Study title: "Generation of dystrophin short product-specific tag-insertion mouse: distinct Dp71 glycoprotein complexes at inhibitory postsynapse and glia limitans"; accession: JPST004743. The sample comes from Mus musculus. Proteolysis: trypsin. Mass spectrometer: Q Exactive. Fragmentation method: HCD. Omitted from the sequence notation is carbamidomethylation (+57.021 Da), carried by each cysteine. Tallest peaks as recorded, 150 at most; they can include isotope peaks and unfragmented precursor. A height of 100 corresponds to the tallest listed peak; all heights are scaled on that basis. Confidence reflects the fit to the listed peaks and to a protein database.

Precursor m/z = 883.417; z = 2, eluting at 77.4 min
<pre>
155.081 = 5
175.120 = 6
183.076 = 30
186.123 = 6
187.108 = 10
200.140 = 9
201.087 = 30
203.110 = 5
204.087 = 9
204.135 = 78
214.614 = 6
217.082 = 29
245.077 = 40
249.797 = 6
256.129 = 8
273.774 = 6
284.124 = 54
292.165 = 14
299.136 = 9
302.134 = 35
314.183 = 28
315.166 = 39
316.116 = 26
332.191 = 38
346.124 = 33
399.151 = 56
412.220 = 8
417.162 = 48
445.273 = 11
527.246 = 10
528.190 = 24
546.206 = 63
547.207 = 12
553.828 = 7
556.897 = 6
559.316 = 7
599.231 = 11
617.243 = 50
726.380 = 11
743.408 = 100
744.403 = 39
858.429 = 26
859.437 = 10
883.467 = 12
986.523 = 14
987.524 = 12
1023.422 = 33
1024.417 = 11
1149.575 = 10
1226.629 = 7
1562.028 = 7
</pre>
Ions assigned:
m/z 204.135: y2
m/z 332.191: y3
m/z 445.273: y4
m/z 559.316: y5
m/z 743.408: y7
m/z 858.429: y8
m/z 986.523: y9
m/z 1149.575: y10
m/z 201.087: b2
m/z 302.134: b3
m/z 417.162: b4
m/z 546.206: b5
m/z 617.243: b6
m/z 1023.422: b9
m/z 186.123: y2-H2O
m/z 187.108: y2-NH3
m/z 314.183: y3-H2O
m/z 315.166: y3-NH3
m/z 726.380: y7-NH3
m/z 183.076: b2-H2O
m/z 284.124: b3-H2O
m/z 399.151: b4-H2O
m/z 528.190: b5-H2O
m/z 599.231: b6-H2O
m/z 217.082: TD internal
m/z 245.077: DE internal
m/z 292.165: YK internal
m/z 299.136: PSN internal
m/z 346.124: TDE internal
m/z 412.220: PSNL internal
m/z 547.207: b5+i
m/z 859.437: y8+i
m/z 987.524: y9+i
m/z 1024.417: b9+i
Proposed sequence: (+27.99)-TATDEAYKDPSNLQGK
Match confidence: fairly high
Elemental formula: C74H116N20O30 | Theoretical neutral mass: 1764.8166 Da | Intensity explained: 85% | Bond coverage: 12 of 15 | Species: Mus musculus | Order not shown by the fragments: T1-A2, P10-S11, G15-K16